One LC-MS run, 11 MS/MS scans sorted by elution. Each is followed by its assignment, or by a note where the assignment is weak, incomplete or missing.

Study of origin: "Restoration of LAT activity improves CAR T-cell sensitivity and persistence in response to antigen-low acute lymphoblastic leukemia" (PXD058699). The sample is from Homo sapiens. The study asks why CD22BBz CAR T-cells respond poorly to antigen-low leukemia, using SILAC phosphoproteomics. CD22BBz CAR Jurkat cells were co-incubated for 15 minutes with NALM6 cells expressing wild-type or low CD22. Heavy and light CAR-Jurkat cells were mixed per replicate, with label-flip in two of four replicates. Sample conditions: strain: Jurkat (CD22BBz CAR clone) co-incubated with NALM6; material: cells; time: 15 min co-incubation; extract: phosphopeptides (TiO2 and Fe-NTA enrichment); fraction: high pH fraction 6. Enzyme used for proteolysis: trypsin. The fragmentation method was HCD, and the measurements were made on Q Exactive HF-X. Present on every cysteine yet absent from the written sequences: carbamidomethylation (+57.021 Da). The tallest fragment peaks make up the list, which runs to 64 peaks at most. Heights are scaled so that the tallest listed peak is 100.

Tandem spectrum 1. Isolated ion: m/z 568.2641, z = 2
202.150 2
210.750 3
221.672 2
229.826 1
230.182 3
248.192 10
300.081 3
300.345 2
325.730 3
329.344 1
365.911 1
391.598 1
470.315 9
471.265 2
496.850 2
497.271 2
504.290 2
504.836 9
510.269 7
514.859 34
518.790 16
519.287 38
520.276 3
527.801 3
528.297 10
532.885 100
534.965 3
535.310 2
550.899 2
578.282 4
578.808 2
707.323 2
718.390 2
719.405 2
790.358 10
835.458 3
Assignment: NR[+6.0201]WDET[+79.9663]PK[+4.0251]
Posterior probability: 0.65
Runners-up: something unlisted (confidence 0.35)
Peaks accounted for: 790.358: b6-H3PO4; 248.192: y2; 578.282: b4; 230.182: y2-H2O; 707.323: b5

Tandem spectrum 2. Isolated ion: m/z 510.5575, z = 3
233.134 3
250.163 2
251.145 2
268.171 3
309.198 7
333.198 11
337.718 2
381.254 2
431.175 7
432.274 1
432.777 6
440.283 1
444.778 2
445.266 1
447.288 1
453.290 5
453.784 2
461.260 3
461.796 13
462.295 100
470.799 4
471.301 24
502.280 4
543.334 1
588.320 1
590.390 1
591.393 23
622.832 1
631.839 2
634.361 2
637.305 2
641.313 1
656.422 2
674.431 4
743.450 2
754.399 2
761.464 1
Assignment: no confident match

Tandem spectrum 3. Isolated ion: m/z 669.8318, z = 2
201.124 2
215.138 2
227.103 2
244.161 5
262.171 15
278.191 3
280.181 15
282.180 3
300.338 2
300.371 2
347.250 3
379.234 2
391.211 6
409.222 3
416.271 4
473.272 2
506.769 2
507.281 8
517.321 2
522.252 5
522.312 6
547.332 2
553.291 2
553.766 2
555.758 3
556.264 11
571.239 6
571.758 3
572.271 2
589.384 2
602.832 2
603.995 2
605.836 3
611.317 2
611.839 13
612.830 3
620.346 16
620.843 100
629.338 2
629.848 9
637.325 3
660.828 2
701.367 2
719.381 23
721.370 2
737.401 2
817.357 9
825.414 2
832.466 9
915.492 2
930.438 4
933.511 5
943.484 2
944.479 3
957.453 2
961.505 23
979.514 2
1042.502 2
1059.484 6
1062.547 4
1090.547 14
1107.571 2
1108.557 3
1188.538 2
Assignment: R[+6.0201]LAS[+79.9663]TSDIEEK[+4.0251]
Posterior probability: 0.98
Chemical formula: C45[13C]6H86[2H]4N15O24P
Calculated monoisotopic mass: 1337.6473 Da
Error: +1.3 ppm
Residues whose order the peaks leave open: R1-A3, T5-D7
Peaks accounted for: 620.843: p-H3PO4 2+; 719.381: b7-H3PO4; 961.505: b9-H3PO4; 280.181: y2; 262.171: y2-H2O; 1090.547: b10-H3PO4; 817.357: b7; 832.466: b8-H3PO4; 522.312: y4; 391.211: y3-H2O; 1059.484: b9; 930.438: b8; 416.271: b4-H3PO4; 409.222: y3; 347.250: b3; 1188.538: b10; 660.828: p-H2O 2+; 825.414: y7; 517.321: b5-H3PO4

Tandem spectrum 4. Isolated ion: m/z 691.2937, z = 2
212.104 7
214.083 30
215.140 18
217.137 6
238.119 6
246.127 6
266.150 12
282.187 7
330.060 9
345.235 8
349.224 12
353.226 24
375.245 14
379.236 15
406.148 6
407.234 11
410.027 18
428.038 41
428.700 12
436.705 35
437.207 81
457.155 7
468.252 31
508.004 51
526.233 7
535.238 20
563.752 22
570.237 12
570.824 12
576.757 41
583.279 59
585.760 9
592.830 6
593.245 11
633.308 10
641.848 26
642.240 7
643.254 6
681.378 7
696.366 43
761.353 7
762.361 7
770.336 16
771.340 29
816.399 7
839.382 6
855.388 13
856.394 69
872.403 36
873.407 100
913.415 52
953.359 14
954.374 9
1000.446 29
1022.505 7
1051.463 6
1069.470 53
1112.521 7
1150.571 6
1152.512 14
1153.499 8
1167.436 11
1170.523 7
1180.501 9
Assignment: LTS[+79.9663]SGCIDDATR[+6.0201]
Posterior probability: 0.98
Chemical formula: C44[13C]6H87N16O25PS
Calculated monoisotopic mass: 1380.5688 Da
Error: +2.9 ppm
Residues whose order the peaks leave open: L1-T2, T11-R12
Peaks accounted for: 856.394: y7; 583.279: y5; 1069.470: y10-H3PO4; 913.415: y8; 696.366: y6; 468.252: y4; 1000.446: y9; 353.226: y3; 535.238: y10-H3PO4 2+; 215.140: b2; 428.700: y7 2+; 1167.436: y10; 585.760: y11-H3PO4 2+; 1170.523: y11-H3PO4; 282.187: y2

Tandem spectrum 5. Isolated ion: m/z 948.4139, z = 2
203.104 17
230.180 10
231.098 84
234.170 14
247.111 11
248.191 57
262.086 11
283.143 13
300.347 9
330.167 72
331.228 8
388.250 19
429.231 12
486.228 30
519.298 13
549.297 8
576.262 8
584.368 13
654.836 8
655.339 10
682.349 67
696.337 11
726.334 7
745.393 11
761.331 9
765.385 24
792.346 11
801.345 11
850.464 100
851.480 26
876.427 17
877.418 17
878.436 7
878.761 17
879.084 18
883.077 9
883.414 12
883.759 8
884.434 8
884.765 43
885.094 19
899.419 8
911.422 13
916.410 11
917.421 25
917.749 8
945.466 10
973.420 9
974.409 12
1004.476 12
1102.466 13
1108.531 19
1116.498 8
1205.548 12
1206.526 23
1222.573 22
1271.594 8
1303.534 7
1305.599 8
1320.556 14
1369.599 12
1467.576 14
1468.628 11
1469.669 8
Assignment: TEVVM[+15.9949]NSQQT[+79.9663]PVGT[+79.9663]PK[+4.0251]
Posterior probability: 0.98
Chemical formula: C72H120[2H]4N20O33P2S
Calculated monoisotopic mass: 1894.8087 Da
Error: +2.4 ppm
Residues whose order the peaks leave open: T1-E2, N6-T10, P11-V12, G13-T14, P15-K16
Peaks accounted for: 231.098: b2; 330.167: b3; 682.349: y6; 248.191: y2; 486.228: y4; 765.385: y7-H3PO4; 1222.573: y11-H3PO4; 1108.531: y10-H3PO4; 388.250: y4-H3PO4; 203.104: a2; 1320.556: y11; 584.368: y6-H3PO4; 429.231: b4; 916.410: p-CH4SO 2+; 247.111: internal VM[+15.9949]; 262.086: internal M[+15.9949]N; 230.180: y2-H2O; 973.420: y8-H2O; 331.228: y3-H3PO4; 899.419: p-H3PO4 2+; 1116.498: b10-H3PO4; 1303.534: y11-NH3

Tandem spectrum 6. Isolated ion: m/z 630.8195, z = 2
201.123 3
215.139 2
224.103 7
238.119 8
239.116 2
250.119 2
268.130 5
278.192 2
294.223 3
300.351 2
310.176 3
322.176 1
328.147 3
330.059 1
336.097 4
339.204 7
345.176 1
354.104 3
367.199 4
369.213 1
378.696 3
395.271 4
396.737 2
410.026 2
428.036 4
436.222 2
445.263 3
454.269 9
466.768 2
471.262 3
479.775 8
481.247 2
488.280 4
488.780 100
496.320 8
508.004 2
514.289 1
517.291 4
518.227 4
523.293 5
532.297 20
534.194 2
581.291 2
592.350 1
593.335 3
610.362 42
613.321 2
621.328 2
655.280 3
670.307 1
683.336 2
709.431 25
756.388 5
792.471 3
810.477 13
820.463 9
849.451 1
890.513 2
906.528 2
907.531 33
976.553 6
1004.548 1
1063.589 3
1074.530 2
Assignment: VSS[+79.9663]PTVNTTLR[+6.0201]
Posterior probability: 0.99
Chemical formula: C43[13C]6H88N15O21P
Calculated monoisotopic mass: 1259.6218 Da
Error: +2.1 ppm
Residues whose order the peaks leave open: V1-S2, L10-R11
Peaks accounted for: 488.780: y9-H3PO4 2+; 610.362: y5; 907.531: y8; 709.431: y6; 532.297: y10-H3PO4 2+; 810.477: y7; 454.269: y8 2+; 496.320: y4; 976.553: y9-H3PO4; 336.097: b3-H2O; 395.271: y3; 792.471: y7-H2O; 1063.589: y10-H3PO4; 354.104: b3; 201.123: internal TV; 445.263: y8-H2O 2+; 593.335: y5-NH3; 294.223: y2; 215.139: internal TL; 396.737: y7-H2O 2+; 1074.530: y9; 534.194: b5-H2O; 592.350: y5-H2O

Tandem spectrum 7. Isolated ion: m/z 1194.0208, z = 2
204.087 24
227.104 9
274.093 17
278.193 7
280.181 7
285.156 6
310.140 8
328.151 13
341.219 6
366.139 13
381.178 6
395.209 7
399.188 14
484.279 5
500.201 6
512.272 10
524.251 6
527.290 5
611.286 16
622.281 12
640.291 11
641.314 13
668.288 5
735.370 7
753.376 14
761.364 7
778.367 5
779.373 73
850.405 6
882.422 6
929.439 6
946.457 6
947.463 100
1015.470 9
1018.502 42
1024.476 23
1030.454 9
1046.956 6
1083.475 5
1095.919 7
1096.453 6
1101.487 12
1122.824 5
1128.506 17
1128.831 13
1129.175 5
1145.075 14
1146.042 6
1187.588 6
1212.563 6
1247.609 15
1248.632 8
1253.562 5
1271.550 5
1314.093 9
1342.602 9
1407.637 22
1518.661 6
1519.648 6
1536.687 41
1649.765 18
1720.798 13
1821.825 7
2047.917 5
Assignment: S[+79.9663]TAPETAIECTQAPAPASEDEK[+4.0251]
Posterior probability: 0.80
Runners-up: ST[+79.9663]APETAIECTQAPAPASEDEK[+4.0251] (confidence 0.20)
Positional isomers that this scan does not fully resolve.
Peaks accounted for under the best match: 947.463: y9; 779.373: y7; 1018.502: y10; 1536.687: y14; 1024.476: y19 2+; 1407.637: y13; 1649.765: y15; 611.286: y5; 1247.609: y12; 399.188: internal TAPE; 753.376: b8-H3PO4; 328.151: internal PET; 641.314: internal PETAIE; 1720.798: y16; 640.291: b7-H3PO4; 512.272: internal PETAI; 1342.602: b13-H3PO4; 227.104: internal PE; 1015.470: y19-H2O 2+; 310.140: internal PET-H2O; 761.364: y7-H2O; 280.181: y2; 395.209: y3; 850.405: y8; 1519.648: y14-NH3; 882.422: b9-H3PO4; 500.201: internal PASED; 1518.661: y14-H2O; 524.251: y4; 1271.550: b12-H3PO4

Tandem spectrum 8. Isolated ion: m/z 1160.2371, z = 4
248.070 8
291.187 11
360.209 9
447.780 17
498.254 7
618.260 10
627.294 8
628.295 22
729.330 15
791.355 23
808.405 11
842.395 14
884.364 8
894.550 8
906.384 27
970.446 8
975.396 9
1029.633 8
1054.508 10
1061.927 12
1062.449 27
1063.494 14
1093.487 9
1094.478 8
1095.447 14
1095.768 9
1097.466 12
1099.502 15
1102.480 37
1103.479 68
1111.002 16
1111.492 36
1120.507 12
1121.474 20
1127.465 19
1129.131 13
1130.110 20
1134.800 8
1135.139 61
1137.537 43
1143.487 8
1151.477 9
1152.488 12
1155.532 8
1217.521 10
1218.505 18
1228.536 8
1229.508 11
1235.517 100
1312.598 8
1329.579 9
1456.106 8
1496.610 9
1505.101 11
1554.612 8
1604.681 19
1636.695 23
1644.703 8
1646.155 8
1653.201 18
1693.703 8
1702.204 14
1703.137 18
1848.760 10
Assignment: R[+6.0201]QS[+79.9663]GLYDSQNPPTVNNCAQDR[+6.0201]ES[+79.9663]PDGSYTEEQSQESEMK[+4.0251]
Posterior probability: 0.90
Chemical formula: C167[13C]12H275[2H]4N55O81P2S2
Calculated monoisotopic mass: 4636.8974 Da
Error: +4.7 ppm
Residues whose order the peaks leave open: R1-Q2, S3-L5, S8-Q9, P11-T13, N15-S23, P24-D25, G26-Y28, S33-Q34, S36-M38
Peaks accounted for: 1235.517: b10; 1135.139: y29 3+; 1137.537: b10-H3PO4; 906.384: b7; 1636.695: y14; 791.355: b6; 628.295: b5; 1121.474: b9; 1604.681: y28-H3PO4 2+; 1218.505: b10-NH3; 1653.201: y29-H3PO4 2+; 1099.502: y9; 842.395: y7; 1702.204: y29 2+; 808.405: b7-H3PO4; 291.187: b2; 1505.101: y25 2+; 1848.760: y16; 618.260: b10 2+; 1217.521: b10-H2O; 360.209: b3-H3PO4; 1496.610: b38 3+; 1329.579: y11; 975.396: b8-H2O; 970.446: y8; 627.294: y5; 1693.703: y29-NH3 2+; 1456.106: y25-H3PO4 2+; 1228.536: y10; 1554.612: y26 2+; 1646.155: b28-H2O 2+; 498.254: y4

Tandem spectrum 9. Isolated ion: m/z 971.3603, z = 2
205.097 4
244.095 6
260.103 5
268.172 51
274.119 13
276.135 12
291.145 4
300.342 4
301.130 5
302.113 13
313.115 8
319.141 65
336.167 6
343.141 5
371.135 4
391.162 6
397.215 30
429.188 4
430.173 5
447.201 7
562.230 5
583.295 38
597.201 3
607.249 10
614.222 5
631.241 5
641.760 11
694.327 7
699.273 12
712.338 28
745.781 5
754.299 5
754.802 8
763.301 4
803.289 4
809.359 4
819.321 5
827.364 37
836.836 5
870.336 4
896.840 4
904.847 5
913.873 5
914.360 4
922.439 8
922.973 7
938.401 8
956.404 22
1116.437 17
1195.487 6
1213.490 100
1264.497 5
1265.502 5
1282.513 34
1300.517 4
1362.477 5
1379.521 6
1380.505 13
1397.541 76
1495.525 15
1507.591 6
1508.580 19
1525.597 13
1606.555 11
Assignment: NGFQDS[+79.9663]PCEDEWESR[+6.0201]
Posterior probability: 0.99
Chemical formula: C70[13C]6H107N22O34PS
Calculated monoisotopic mass: 1940.6980 Da
Error: +4.2 ppm
Residues whose order the peaks leave open: N1-F3, S14-R15
Peaks accounted for: 1213.490: y9; 1397.541: y11-H3PO4; 319.141: b3; 268.172: y2; 583.295: y4; 827.364: y6; 1282.513: y10-H3PO4; 397.215: y3; 712.338: y5; 956.404: y7; 1116.437: y8; 1495.525: y11; 1525.597: y12-H3PO4; 302.113: b3-NH3; 276.135: internal FQ; 699.273: y11-H3PO4 2+; 641.760: y10-H3PO4 2+; 1606.555: y12-NH3; 607.249: y9 2+; 938.401: y7-H2O; 447.201: b4; 694.327: y5-H2O; 1195.487: y9-H2O; 244.095: internal QD; 391.162: internal FQD; 836.836: y13-H3PO4 2+; 562.230: b5; 301.130: b3-H2O; 1362.477: y10-H2O; 430.173: b4-NH3; 205.097: internal GF; 803.289: y12-H2O 2+; 429.188: b4-H2O; 763.301: y12-H3PO4 2+; 291.145: a3; 809.359: y6-H2O

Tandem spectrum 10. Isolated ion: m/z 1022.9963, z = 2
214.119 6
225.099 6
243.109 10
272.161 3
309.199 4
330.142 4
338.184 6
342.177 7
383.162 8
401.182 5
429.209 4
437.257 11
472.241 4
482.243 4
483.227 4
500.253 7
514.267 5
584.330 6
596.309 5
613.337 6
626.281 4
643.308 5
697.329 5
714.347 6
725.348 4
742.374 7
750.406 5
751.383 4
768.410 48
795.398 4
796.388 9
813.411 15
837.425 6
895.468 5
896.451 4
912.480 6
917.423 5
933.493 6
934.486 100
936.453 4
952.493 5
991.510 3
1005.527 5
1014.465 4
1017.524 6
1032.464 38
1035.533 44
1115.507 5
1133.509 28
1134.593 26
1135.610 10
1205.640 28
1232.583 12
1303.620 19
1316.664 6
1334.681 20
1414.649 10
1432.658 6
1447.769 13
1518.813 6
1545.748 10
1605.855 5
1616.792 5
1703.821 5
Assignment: VNQSALEAVTPS[+79.9663]PSFQQR[+6.0201]
Posterior probability: 0.98
Chemical formula: C78[13C]6H136N25O32P
Calculated monoisotopic mass: 2043.9722 Da
Error: +2.9 ppm
Residues whose order the peaks leave open: V1-N2, P11-S12, P13-S14, Q17-R18
Peaks accounted for: 934.486: y8-H3PO4; 768.410: y6; 1035.533: y9-H3PO4; 1032.464: y8; 1205.640: y11-H3PO4; 1133.509: y9; 1134.593: y10-H3PO4; 1334.681: y12-H3PO4; 1303.620: y11; 813.411: b8; 1447.769: y13-H3PO4; 1232.583: y10; 437.257: y3; 1414.649: y12-H2O; 243.109: internal NQ; 1545.748: y13; 796.388: b8-NH3; 500.253: b5; 742.374: b7; 342.177: b3; 613.337: b6; 584.330: y4; 837.425: y7-H3PO4; 1432.658: y12; 1518.813: y14-H3PO4; 912.480: b9; 214.119: b2; 1605.855: y15-H3PO4; 643.308: y11-H2O 2+; 1616.792: y14; 750.406: y6-H2O; 1703.821: y15; 1115.507: y9-H2O; 401.182: internal NQSA; 596.309: b6-NH3; 725.348: b7-NH3; 795.398: b8-H2O; 482.243: b5-H2O; 751.383: y6-NH3; 309.199: y2; 483.227: b5-NH3; 429.209: b4; 330.142: internal NQS; 272.161: internal SAL

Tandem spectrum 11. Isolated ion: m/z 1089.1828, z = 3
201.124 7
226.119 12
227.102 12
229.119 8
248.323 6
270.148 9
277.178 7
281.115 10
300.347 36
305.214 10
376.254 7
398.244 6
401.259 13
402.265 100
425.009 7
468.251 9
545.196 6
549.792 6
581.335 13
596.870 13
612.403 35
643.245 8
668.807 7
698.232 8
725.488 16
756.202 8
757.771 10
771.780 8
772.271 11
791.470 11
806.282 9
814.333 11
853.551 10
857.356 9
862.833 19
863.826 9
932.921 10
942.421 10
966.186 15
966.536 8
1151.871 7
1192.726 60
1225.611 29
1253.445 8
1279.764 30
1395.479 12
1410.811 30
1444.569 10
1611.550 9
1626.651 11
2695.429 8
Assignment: LDS[+79.9663]ETESDHDDAFLSIMSPEIQLPLPPGK[+4.0251]
Posterior probability: 0.40
Runners-up: LDSETES[+79.9663]DHDDAFLSIMSPEIQLPLPPGK[+4.0251] (confidence 0.25); LDSET[+79.9663]ESDHDDAFLSIMSPEIQLPLPPGK[+4.0251] (confidence 0.25)
Positional isomers that this scan does not fully resolve.
Peaks accounted for under the best match: 402.265: y4; 1192.726: y11; 612.403: y6; 1410.811: y13; 1279.764: y12; 862.833: b15-H2O 2+; 725.488: y7; 596.870: y11 2+; 581.335: internal PEIQL; 227.102: internal PE; 1395.479: b12; 853.551: y8; 1444.569: b13-H3PO4; 305.214: y3; 468.251: internal PEIQ; 229.119: b2; 698.232: b12 2+; 771.780: b13 2+; 201.124: a2